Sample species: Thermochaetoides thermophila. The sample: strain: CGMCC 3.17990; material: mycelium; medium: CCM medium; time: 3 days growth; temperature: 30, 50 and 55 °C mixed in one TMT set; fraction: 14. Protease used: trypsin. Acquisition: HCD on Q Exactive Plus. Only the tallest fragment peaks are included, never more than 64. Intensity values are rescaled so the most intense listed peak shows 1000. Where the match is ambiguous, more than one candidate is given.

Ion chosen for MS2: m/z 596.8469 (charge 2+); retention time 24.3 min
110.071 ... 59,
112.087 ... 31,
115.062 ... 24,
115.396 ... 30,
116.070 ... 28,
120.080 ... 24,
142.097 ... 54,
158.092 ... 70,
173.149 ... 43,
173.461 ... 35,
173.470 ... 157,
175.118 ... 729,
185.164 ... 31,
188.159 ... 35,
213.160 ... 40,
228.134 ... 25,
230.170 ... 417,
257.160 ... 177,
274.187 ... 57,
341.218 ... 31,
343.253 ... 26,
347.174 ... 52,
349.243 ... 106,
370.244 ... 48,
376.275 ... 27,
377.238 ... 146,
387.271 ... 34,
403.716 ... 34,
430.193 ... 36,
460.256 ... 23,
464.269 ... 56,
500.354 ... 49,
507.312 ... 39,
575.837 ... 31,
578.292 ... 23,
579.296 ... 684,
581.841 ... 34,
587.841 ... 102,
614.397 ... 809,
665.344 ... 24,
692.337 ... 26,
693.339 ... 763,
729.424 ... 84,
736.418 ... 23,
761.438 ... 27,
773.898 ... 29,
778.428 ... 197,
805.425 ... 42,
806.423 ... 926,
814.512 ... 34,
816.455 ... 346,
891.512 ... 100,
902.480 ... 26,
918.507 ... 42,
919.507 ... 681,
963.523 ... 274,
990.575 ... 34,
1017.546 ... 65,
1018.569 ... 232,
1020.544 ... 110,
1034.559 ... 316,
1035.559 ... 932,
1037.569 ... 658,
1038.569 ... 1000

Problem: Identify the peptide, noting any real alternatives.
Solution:
- [TMT6plex]-FSDNLLVR - 0.99

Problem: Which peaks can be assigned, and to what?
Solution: 175.12 -> y1, 274.19 -> y2, 387.27 -> y3, 500.35 -> y4, 614.40 -> y5, 729.42 -> y6, 816.46 -> y7, 377.24 -> b1, 464.27 -> b2, 579.30 -> b3, 693.34 -> b4, 806.42 -> b5, 919.51 -> b6, 1018.57 -> b7, 158.09 -> y1-NH3, 257.16 -> y2-NH3, 370.24 -> y3-NH3, 902.48 -> b6-NH3, 349.24 -> a1, 665.34 -> a4, 778.43 -> a5, 891.51 -> a6, 990.58 -> a7, 587.84 -> precursor-H2O^2+, 185.16 -> internal LV-CO, 213.16 -> internal LV, 228.13 -> internal NL, 341.22 -> internal NLL, 430.19 -> internal SDNL, 112.09 -> imm. R-NH3, 120.08 -> imm. F, 230.17 -> cleaved tag

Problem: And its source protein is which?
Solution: Translocon Sec61/SecY plug domain-containing protein (CTHT_0069570, G0SHC8, Chaetomium thermophilum), residues 314 to 321.

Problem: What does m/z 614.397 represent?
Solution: The peak at m/z 614.397 comes from y5, that is, the last 5 residues (NLLVR), charge 1+.